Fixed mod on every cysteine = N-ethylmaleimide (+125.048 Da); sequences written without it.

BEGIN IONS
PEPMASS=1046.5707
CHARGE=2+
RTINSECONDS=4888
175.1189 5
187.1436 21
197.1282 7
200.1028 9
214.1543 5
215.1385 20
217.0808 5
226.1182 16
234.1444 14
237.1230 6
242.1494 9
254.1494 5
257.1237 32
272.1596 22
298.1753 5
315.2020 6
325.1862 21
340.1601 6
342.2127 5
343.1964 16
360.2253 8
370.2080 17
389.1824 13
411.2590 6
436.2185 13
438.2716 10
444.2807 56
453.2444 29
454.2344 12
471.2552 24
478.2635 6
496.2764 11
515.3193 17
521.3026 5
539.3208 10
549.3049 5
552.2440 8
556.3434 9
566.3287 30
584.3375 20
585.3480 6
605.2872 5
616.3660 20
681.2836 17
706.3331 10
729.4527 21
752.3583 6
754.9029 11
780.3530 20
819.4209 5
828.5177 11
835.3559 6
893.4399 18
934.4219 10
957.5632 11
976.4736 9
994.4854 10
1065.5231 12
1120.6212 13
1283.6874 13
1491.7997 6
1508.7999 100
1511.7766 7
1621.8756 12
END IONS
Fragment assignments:
* 187.1436 = a2
* 197.1282 = b2-18
* 200.1028 = internal AQ
* 214.1543 = internal QL-28
* 215.1385 = b2
* 226.1182 = internal PQ
* 234.1444 = y2
* 242.1494 = internal QL
* 254.1494 = b3-18
* 257.1237 = internal GAQ
* 272.1596 = b3
* 298.1753 = internal PIS
* 315.2020 = a4
* 325.1862 = b4-18
* 343.1964 = b4
* 370.2080 = internal LGAQ
* 389.1824 = internal PQY
* 444.2807 = y4
* 453.2444 = b5-18
* 471.2552 = b5
* 515.3193 = y5
* 552.2440 = internal PQYY
* 556.3434 = a6
* 566.3287 = b6-18
* 584.3375 = b6
* 616.3660 = y6
* 681.2836 = internal PQYYE
* 729.4527 = y7
* 754.9029 = y13^2
* 780.3530 = internal PQYYEV
* 828.5177 = y8
* 957.5632 = y9
* 1120.6212 = y10
* 1283.6874 = y11
* 1508.7999 = y13
* 1621.8756 = y14
Putative IDs:
* TLGAQLPQYYEVLTAPISK [high]
Molecular formula: C97H154N22O29 | Precursor mass error: +0.8 ppm | Backbone bonds with an ion: 14 of 18 | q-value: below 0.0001 | Source protein: Pyridine nucleotide-disulfide oxidoreductase domain-containing protein 2 (Pyroxd2, Q68FT3) | Protein positions: 211-229 | Species: Rattus norvegicus | Measured neutral mass: 2091.127 Da

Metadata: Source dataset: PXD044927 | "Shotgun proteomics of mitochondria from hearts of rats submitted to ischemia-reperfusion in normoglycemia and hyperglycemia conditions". Derived from Rattus norvegicus. Sample details: material: cardiac mitochondria; treatment: ex vivo ischemia-reperfusion; medium: hyperglycemic Krebs-Henseleit buffer. Cleavage enzyme: trypsin. Run on Q Exactive HF.